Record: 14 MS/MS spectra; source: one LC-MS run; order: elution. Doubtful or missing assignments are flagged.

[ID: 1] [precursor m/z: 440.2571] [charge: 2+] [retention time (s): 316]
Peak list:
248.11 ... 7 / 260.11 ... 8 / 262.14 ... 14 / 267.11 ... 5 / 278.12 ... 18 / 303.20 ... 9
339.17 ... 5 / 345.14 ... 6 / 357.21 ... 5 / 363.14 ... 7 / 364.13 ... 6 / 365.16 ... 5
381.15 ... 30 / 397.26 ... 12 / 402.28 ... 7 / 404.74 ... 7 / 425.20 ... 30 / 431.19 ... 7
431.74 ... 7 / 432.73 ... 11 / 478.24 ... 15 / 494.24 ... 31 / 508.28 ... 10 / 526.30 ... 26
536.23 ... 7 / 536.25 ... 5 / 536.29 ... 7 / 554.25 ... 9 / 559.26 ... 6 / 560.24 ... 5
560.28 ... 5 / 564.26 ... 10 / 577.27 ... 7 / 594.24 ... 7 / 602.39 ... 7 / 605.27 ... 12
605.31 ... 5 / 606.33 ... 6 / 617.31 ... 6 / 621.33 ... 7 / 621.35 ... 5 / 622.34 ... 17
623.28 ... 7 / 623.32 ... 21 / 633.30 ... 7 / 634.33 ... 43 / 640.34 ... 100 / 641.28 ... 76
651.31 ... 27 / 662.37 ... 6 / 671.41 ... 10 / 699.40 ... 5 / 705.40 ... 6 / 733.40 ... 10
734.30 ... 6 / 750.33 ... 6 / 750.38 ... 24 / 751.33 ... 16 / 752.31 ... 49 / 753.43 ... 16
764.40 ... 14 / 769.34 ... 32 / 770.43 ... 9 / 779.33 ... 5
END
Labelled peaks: 303.20 is y3 | 402.28 is y4 | 602.39 is y6 | 671.41 is y7 | 404.74 is y8 2+ | 278.12 is b3 | 365.16 is b4 | 478.24 is b5 | 634.33 is b7 | 733.40 is b8 | 260.11 is b3-H2O | 606.33 is a7 | 705.40 is a8 | 431.74 is prec-NH3 2+
Proposed peptides: {"AHS(-h2o)SIVGVK": "85%"}
Neutral mass: 878.500 Da

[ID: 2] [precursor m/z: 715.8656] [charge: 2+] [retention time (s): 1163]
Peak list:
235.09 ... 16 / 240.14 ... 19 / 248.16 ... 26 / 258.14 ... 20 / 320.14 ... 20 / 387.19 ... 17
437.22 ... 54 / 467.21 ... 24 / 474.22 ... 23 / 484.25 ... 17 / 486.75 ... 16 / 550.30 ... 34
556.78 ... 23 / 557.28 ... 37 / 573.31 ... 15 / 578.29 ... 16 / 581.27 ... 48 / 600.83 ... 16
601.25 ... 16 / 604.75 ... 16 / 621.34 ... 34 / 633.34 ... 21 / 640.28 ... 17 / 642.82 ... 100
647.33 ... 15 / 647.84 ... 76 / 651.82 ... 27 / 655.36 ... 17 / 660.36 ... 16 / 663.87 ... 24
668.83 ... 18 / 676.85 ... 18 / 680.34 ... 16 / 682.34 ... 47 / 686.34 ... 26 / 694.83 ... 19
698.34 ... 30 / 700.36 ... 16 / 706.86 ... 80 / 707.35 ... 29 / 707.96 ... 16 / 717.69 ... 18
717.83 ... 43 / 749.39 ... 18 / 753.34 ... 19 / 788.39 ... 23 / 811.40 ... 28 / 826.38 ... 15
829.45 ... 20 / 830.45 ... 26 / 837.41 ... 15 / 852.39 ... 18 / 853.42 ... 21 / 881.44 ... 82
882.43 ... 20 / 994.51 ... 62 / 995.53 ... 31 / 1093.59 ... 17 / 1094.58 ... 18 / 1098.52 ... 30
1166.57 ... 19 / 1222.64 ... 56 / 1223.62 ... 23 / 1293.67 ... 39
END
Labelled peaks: 248.16 is y2 | 682.34 is y6 | 881.44 is y8 | 994.51 is y9 | 1093.59 is y10 | 1222.64 is y11 | 1293.67 is y12 | 647.33 is y12 2+ | 437.22 is b4 | 550.30 is b5 | 621.34 is b6 | 749.39 is b7 | 642.82 is b12 2+ | 320.14 is b3-H2O | 706.86 is prec-H2O 2+ | 707.35 is prec-NH3 2+ | 1094.58 is y10 iso1
Proposed peptides: {"HAEVLAQPVESTK with a sodium ion in place of a proton (+21.982 Da); the site is not settled": "90%"}
Neutral mass: 1429.717 Da

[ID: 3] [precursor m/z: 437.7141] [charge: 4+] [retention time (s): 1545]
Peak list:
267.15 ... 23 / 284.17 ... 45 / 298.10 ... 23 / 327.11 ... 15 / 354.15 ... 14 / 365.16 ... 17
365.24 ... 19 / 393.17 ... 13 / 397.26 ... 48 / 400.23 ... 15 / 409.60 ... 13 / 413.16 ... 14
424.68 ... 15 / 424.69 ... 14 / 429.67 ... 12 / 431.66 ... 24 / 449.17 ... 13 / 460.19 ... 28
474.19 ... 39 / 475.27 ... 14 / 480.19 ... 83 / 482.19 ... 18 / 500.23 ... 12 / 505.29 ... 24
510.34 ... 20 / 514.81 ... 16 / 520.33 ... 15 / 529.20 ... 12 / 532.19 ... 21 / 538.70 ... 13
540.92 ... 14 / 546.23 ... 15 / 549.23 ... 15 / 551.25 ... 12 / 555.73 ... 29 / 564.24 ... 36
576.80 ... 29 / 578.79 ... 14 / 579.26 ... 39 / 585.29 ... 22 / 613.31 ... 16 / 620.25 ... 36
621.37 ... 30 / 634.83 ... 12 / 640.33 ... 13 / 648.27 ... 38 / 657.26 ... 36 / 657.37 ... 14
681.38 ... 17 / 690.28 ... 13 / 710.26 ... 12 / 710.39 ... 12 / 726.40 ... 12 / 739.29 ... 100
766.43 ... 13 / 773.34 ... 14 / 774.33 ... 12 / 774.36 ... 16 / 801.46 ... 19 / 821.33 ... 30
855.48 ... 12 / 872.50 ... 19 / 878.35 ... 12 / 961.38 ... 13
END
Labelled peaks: 284.17 is y2 | 397.26 is y3 | 510.34 is y4 | 801.46 is y6 | 872.50 is y7 | 505.29 is y8 2+ | 585.29 is y9 2+ | 634.83 is y10 2+ | 365.16 is b3 | 480.19 is b4 | 579.26 is b5 | 739.29 is b6 | 474.19 is b8 2+ | 555.73 is b9 2+ | 267.15 is y2-NH3 | 621.37 is y5-NH3 | 855.48 is y7-NH3 | 429.67 is b7-H2O 2+ | 551.25 is a5 | 298.10 is internal-C(cam)H | 532.19 is internal-C(cam)HAY
Proposed peptides: {"(fo)-HQADVC(cam)HAYQILHK": "90%"}
Neutral mass: 1746.827 Da

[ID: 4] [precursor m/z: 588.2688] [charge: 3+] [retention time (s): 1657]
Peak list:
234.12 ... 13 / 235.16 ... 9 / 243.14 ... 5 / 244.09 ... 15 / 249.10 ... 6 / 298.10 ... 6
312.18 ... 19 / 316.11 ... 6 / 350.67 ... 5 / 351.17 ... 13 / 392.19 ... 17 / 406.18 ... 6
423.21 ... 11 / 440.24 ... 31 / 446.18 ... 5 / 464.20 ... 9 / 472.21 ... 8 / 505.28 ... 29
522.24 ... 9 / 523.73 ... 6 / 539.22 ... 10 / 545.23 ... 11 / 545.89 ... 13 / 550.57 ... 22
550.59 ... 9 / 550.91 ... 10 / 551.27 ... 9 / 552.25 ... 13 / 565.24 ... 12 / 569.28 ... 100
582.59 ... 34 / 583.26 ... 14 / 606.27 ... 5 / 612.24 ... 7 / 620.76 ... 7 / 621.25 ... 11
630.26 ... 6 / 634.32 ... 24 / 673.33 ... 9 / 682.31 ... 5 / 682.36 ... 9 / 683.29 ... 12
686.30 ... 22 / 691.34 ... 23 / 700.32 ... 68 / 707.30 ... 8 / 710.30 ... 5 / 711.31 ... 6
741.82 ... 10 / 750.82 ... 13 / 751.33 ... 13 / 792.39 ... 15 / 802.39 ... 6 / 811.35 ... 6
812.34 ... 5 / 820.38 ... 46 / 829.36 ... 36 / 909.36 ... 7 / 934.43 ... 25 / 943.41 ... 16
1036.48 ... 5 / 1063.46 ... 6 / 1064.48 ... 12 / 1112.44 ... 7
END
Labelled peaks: 312.18 is y2 | 440.24 is y3 | 569.28 is y4 | 700.32 is y5 | 829.36 is y6 | 943.41 is y7 | 472.21 is y7 2+ | 550.57 is y13 3+ | 691.34 is b6 | 820.38 is b7 | 934.43 is b8 | 423.21 is y3-NH3 | 551.27 is y4-H2O | 552.25 is y4-NH3 | 682.31 is y5-H2O | 683.29 is y5-NH3 | 811.35 is y6-H2O | 812.34 is y6-NH3 | 406.18 is y6-H2O 2+ | 673.33 is b6-H2O | 792.39 is a7 | 582.59 is prec-NH3 3+ | 244.09 is internal-EN
Proposed peptides: {"IHELES(-h2o)ENEMEQHR": "35%", "IHE(-h2o)LESENEMEQHR": "25%", "IHELE(-h2o)SENEMEQHR": "25%"}
The fragments leave the site open.
Neutral mass: 1761.785 Da

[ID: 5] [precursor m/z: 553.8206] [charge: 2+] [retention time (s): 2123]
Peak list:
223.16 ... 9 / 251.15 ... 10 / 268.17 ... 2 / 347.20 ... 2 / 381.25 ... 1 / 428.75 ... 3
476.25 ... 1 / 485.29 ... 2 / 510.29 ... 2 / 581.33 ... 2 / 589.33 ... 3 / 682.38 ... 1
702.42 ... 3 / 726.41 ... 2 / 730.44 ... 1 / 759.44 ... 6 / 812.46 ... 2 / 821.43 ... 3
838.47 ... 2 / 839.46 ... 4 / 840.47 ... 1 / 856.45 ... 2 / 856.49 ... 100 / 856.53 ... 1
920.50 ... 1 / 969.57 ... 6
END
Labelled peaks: 347.20 is y3 | 476.25 is y4 | 589.33 is y5 | 702.42 is y6 | 759.44 is y7 | 856.49 is y8 | 428.75 is y8 2+ | 969.57 is y9 | 485.29 is y9 2+ | 251.15 is b2 | 838.47 is y8-H2O | 839.46 is y8-NH3 | 223.16 is a2 | 268.17 is internal-LPG | 381.25 is internal-LPGL | 510.29 is internal-PGLLE | 581.33 is internal-PGLLEA
Proposed peptides: {"HLPGLLEATR": "99%"}
Neutral mass: 1105.627 Da | Cleavage: one end was not made by the enzyme

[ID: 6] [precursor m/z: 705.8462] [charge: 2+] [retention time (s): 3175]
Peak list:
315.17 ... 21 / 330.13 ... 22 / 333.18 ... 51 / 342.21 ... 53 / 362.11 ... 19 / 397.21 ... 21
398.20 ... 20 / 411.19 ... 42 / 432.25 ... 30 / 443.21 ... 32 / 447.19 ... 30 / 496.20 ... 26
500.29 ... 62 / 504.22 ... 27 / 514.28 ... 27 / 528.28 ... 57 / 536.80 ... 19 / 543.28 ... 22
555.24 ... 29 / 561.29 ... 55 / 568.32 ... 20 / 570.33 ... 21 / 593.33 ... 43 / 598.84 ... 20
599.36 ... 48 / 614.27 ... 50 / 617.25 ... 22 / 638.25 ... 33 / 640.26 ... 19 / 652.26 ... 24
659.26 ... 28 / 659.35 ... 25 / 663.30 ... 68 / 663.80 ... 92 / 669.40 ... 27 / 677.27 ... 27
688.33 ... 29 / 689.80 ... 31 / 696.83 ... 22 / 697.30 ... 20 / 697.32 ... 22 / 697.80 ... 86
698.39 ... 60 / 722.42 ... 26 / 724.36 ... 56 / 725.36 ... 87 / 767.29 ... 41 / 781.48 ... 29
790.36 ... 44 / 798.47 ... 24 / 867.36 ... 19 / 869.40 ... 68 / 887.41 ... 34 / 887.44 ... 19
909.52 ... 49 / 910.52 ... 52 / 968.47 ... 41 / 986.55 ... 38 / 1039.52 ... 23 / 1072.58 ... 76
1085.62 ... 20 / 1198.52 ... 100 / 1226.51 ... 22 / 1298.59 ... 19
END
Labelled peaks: -
Proposed peptides: no confident match
Neutral mass: 1409.678 Da

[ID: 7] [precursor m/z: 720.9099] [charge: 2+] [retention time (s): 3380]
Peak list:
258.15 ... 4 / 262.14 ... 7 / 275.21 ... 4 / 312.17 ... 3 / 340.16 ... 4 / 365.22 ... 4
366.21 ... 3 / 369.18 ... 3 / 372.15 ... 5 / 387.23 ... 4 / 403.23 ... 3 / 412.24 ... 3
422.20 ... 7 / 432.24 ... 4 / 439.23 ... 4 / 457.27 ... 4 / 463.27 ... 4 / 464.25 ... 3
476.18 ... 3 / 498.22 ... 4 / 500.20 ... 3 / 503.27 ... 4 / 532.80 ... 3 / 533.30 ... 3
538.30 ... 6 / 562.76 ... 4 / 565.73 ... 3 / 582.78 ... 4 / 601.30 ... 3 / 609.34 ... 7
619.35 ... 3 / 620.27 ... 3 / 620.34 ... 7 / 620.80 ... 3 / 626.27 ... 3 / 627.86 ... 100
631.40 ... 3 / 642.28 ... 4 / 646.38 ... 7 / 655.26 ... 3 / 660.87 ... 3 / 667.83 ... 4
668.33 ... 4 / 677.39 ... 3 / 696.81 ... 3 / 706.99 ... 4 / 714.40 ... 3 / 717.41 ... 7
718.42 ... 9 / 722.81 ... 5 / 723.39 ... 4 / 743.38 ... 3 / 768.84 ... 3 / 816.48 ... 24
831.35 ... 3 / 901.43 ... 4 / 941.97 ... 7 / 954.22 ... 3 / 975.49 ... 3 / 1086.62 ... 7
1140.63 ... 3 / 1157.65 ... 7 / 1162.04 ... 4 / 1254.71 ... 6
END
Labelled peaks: 262.14 is y2 | 432.24 is y4 | 533.30 is y5 | 646.38 is y6 | 717.41 is y7 | 816.48 is y8 | 1086.62 is y11 | 1157.65 is y12 | 1254.71 is y13 | 627.86 is y13 2+ | 677.39 is y14 2+ | 1140.63 is y12-NH3 | 619.35 is y13-NH3 2+ | 340.16 is internal-PAGN | 439.23 is internal-PAGNV
Proposed peptides: {"SVPAGNVVALTGIDK": "99%"}
Neutral mass: 1439.805 Da | Cleavage: one end was not made by the enzyme

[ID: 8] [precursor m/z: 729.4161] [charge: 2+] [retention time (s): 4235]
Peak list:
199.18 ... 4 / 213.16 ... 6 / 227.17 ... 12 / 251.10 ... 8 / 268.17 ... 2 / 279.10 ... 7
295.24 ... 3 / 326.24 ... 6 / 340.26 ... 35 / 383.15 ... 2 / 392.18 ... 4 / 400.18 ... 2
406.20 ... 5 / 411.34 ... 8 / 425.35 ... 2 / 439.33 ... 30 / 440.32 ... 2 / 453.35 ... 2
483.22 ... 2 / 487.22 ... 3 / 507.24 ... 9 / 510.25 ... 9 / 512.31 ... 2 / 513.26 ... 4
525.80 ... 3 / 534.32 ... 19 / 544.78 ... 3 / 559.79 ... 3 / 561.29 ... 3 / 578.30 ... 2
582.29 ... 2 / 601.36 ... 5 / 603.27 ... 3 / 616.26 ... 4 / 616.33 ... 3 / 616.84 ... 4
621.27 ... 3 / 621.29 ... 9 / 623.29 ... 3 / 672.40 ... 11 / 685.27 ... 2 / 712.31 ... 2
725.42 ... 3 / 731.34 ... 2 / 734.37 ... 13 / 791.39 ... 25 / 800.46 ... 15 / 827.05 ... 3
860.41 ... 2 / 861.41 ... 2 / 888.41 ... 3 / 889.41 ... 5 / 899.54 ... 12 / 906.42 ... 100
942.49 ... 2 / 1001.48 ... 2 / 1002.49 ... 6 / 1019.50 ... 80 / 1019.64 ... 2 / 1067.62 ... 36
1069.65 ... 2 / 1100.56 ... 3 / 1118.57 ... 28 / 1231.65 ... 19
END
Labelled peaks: 406.20 is y4 | 507.24 is y5 | 621.29 is y6 | 734.37 is y7 | 791.39 is y8 | 906.42 is y9 | 1019.50 is y10 | 510.25 is y10 2+ | 1118.57 is y11 | 559.79 is y11 2+ | 1231.65 is y12 | 616.33 is y12 2+ | 227.17 is b2 | 340.26 is b3 | 439.33 is b4 | 603.27 is y6-H2O | 888.41 is y9-H2O | 1001.48 is y10-H2O | 1002.49 is y10-NH3 | 1100.56 is y11-H2O | 199.18 is a2 | 411.34 is a4 | 326.24 is internal-ILV | 400.18 is internal-N(deam)GLN
Proposed peptides: {"LILVLN(deam)GLNTDSGK": "99%"}
Neutral mass: 1456.818 Da

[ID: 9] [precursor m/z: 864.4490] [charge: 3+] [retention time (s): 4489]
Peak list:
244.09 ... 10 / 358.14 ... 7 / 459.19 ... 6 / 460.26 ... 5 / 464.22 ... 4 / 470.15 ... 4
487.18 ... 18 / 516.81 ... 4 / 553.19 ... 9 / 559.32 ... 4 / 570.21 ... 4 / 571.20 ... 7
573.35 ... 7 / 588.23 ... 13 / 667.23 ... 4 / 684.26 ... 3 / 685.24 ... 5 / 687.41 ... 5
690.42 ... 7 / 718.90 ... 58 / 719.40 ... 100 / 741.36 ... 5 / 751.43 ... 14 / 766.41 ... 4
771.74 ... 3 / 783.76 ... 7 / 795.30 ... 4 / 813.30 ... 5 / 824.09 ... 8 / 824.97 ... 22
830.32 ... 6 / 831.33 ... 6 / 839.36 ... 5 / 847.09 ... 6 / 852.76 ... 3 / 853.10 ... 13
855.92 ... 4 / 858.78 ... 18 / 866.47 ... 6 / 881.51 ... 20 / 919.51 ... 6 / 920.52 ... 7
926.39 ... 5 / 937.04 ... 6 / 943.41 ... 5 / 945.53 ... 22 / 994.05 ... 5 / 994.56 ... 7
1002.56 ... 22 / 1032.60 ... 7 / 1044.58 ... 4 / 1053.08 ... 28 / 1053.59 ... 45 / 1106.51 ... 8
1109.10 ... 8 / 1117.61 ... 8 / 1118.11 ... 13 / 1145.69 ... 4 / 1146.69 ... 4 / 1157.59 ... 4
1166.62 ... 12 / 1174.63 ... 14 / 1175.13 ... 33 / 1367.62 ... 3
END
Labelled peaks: 690.42 is y6 | 919.51 is y8 | 1032.60 is y9 | 516.81 is y9 2+ | 1145.69 is y10 | 573.35 is y10 2+ | 751.43 is y13 2+ | 824.97 is y14 2+ | 881.51 is y15 2+ | 945.53 is y16 2+ | 1002.56 is y17 2+ | 1053.08 is y18 2+ | 1117.61 is y19 2+ | 1174.63 is y20 2+ | 244.09 is b2 | 358.14 is b3 | 487.18 is b4 | 588.23 is b5 | 830.32 is b7 | 943.41 is b8 | 937.04 is y16-NH3 2+ | 994.05 is y17-NH3 2+ | 1044.58 is y18-NH3 2+ | 1109.10 is y19-NH3 2+ | 470.15 is b4-NH3 | 570.21 is b5-H2O | 571.20 is b5-NH3 | 684.26 is b6-H2O | 685.24 is b6-NH3 | 813.30 is b7-NH3 | 926.39 is b8-NH3 | 858.78 is prec-NH3 3+ | 994.56 is y17-NH3 2+ iso1 | 1053.59 is y18 2+ iso1 | 1118.11 is y19 2+ iso1 | 1146.69 is y10 iso1 | 1175.13 is y20 2+ iso1
Proposed peptides: {"DQNETNQLFENILLTQTKS(fo)KAK": "40%", "DQNETNQLFENILLTQT(fo)KSKAK": "35%", "DQNETNQLFENILLTQTKSK(fo)AK": "5%"}
The fragments leave the site open.
Neutral mass: 2590.325 Da

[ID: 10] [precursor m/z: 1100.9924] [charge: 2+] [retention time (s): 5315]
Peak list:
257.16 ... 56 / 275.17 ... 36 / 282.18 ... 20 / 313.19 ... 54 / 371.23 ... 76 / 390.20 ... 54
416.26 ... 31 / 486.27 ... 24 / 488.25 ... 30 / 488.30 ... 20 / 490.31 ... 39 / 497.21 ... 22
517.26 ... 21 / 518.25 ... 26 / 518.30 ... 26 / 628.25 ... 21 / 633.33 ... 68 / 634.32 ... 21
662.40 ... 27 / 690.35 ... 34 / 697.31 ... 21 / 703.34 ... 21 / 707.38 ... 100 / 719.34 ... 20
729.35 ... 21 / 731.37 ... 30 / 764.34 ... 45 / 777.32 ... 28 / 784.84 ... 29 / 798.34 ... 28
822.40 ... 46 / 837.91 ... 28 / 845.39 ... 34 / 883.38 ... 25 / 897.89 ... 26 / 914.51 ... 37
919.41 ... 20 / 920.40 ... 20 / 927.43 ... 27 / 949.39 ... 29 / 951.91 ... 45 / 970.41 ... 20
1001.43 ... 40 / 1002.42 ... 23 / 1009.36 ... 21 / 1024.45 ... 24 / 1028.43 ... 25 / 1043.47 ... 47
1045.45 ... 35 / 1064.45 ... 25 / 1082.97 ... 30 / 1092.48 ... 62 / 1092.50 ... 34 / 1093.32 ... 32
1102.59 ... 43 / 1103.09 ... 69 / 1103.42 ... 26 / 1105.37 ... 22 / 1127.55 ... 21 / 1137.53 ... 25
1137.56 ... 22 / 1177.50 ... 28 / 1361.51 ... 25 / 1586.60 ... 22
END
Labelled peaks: 275.17 is y2 | 390.20 is y3 | 707.38 is y6 | 822.40 is y7 | 1024.45 is y9 | 1137.56 is y10 | 784.84 is y13 2+ | 371.23 is b4 | 518.30 is b5 | 633.33 is b6 | 927.43 is b8 | 1064.45 is b9 | 1177.50 is b10 | 690.35 is y6-NH3 | 919.41 is y8-H2O | 920.40 is y8-NH3 | 282.18 is b3-H2O | 1092.48 is prec-NH3 2+
Proposed peptides: {"LSVAFDMYDISDDGFIDQK, carrying a sodium ion in place of a proton (+21.982 Da) at an undetermined site": "90%"}
Neutral mass: 2199.970 Da

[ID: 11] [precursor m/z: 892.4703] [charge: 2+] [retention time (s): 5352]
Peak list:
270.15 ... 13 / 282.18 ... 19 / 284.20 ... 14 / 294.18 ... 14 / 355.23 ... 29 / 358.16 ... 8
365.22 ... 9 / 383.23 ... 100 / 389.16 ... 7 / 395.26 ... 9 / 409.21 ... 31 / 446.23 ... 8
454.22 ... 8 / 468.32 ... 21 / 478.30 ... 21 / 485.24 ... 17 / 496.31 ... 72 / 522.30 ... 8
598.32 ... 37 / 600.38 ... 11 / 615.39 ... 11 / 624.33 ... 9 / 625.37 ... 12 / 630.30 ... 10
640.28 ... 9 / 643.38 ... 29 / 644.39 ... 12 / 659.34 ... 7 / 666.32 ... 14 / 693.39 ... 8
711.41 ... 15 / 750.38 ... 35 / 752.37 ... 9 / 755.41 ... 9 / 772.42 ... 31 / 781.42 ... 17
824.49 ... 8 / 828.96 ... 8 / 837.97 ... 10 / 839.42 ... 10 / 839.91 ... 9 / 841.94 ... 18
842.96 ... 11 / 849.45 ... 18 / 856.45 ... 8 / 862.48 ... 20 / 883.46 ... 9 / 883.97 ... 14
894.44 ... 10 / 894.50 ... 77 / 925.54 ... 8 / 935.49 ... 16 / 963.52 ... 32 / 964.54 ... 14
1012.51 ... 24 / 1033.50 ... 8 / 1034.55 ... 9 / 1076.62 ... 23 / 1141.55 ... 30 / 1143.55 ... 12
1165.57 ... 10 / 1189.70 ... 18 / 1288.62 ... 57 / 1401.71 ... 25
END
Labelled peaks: 294.18 is y2 | 409.21 is y3 | 522.30 is y4 | 750.38 is y6 | 849.45 is y7 | 1012.51 is y8 | 1141.55 is y9 | 1288.62 is y10 | 1401.71 is y11 | 841.94 is y14 2+ | 270.15 is b3 | 383.23 is b4 | 496.31 is b5 | 643.38 is b6 | 772.42 is b7 | 935.49 is b8 | 1034.55 is b9 | 365.22 is b4-H2O | 478.30 is b5-H2O | 625.37 is b6-H2O | 355.23 is a4 | 468.32 is a5 | 615.39 is a6 | 883.46 is prec-H2O 2+ | 282.18 is internal-PAL | 395.26 is internal-PALI | 883.97 is prec-H2O 2+ iso1
Proposed peptides: {"TPALIFEYVNNLDFK": "75%"}
Neutral mass: 1782.926 Da

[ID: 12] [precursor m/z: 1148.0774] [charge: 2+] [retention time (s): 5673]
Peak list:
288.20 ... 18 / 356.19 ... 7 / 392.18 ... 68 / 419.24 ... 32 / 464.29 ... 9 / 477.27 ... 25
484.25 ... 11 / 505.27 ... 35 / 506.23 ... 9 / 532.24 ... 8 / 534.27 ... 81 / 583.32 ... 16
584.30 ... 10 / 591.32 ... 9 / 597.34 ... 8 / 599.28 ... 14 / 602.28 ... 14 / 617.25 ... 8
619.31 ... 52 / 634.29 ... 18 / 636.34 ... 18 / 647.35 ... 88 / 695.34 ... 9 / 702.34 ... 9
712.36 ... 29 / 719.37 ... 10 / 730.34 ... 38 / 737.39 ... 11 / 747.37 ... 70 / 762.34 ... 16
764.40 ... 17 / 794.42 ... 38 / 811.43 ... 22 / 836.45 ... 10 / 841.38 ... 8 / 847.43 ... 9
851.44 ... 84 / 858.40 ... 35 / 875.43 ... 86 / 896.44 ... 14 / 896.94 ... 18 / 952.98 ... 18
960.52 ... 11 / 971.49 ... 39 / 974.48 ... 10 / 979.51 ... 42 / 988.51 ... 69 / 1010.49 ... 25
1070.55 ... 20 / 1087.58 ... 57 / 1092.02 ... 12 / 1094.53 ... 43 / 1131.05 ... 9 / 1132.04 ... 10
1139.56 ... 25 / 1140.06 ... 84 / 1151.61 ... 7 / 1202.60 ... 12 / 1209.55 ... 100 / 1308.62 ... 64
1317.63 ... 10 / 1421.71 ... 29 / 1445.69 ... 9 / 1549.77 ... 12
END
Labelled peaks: 288.20 is y2 | 952.98 is y16 2+ | 602.28 is b5 | 730.34 is b6 | 858.40 is b7 | 971.49 is b8 | 1070.55 is b9 | 1317.63 is b11 | 841.38 is b7-NH3
Proposed peptides: {"YHSTIQQIVC(cam)SLMNTDLLR picked at isotope +3": "40%", "YHSTIQQIVC(cam)SLMN(deam)TDLLR picked at isotope +2": "20%"}
Deamidation and a 13C precursor both add about 1 Da.
Neutral mass: 2294.140 Da (M+3 peak)

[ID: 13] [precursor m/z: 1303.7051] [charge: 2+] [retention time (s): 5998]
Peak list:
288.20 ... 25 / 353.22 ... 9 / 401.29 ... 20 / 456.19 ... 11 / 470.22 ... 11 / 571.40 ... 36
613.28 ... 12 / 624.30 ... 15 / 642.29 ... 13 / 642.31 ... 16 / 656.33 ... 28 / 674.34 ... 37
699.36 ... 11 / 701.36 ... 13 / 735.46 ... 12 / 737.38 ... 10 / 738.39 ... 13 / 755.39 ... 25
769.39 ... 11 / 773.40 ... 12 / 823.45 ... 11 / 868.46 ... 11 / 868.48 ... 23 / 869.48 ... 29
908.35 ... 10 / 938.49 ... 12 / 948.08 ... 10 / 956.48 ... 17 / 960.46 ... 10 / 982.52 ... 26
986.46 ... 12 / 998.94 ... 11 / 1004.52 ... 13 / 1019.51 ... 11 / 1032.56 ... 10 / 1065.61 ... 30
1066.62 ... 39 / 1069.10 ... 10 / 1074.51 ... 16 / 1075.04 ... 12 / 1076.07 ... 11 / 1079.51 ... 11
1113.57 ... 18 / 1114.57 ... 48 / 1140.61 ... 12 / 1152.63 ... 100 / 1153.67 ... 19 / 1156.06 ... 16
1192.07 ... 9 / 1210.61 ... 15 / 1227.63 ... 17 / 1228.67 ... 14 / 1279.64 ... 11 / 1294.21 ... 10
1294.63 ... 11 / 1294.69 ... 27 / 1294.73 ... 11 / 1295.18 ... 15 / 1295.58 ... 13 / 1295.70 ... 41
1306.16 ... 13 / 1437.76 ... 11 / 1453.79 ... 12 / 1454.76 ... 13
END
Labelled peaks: 288.20 is y2 | 401.29 is y3 | 571.40 is y5 | 1065.61 is y9 | 1152.63 is y10 | 869.48 is y15 2+ | 470.22 is b5 | 642.31 is b7 | 755.39 is b8 | 868.48 is b9 | 982.52 is b10 | 1113.57 is b11 | 1453.79 is b14 | 624.30 is b7-H2O | 737.38 is b8-H2O | 1294.21 is prec-H2O 2+ | 1294.69 is prec-NH3 2+ | 738.39 is b8-H2O iso1 | 1066.62 is y9 iso1 | 1114.57 is b11 iso1
Proposed peptides: {"VGPSEATLLNMLNISPFSYGLIIR picked at isotope +1": "60%", "VGPSEATLLNMLN(deam)ISPFSYGLIIR": "20%"}
Neutral mass: 2605.396 Da (M+1 peak)

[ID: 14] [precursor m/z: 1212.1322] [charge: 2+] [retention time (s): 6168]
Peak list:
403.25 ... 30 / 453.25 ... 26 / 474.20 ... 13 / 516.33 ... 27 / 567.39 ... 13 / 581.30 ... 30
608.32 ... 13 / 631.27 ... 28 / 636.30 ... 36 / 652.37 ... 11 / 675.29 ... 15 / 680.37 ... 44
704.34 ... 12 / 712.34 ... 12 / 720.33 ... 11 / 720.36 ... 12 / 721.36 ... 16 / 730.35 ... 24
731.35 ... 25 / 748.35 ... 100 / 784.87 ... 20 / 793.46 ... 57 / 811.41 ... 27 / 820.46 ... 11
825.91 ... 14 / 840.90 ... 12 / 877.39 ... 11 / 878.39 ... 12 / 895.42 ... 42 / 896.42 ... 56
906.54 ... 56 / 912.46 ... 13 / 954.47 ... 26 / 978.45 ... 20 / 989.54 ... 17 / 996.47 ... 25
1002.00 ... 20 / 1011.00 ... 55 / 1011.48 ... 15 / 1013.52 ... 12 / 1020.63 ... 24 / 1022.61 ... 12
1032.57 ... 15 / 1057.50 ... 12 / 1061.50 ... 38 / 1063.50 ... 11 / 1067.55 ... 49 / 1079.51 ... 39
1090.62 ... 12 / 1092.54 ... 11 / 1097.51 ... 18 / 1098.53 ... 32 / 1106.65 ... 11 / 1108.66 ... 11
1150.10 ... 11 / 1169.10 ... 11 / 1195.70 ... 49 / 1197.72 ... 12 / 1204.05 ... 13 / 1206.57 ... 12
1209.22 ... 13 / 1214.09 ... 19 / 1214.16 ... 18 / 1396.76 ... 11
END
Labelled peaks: 403.25 is y4 | 516.33 is y5 | 1195.70 is y11 | 748.35 is b6 | 895.42 is b7 | 996.47 is b8 | 1097.51 is b9 | 631.27 is b5-H2O | 878.39 is b7-NH3 | 978.45 is b8-H2O | 1079.51 is b9-H2O | 720.36 is a6 | 581.30 is internal-PQNIQ | 680.37 is internal-PQNIQV
Proposed peptides: {"EQIYDVFTTMPQNIQVILLSA": "90%"}
Neutral mass: 2422.250 Da | Cleavage: one end was not made by the enzyme

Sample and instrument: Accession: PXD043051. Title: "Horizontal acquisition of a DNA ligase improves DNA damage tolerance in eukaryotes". The origin of the sample is Adineta vaga. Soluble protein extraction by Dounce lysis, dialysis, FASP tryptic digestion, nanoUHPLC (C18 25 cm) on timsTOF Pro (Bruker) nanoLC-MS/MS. Proteins were subjected to digestion with trypsin. Acquisition instrument: timsTOF Pro.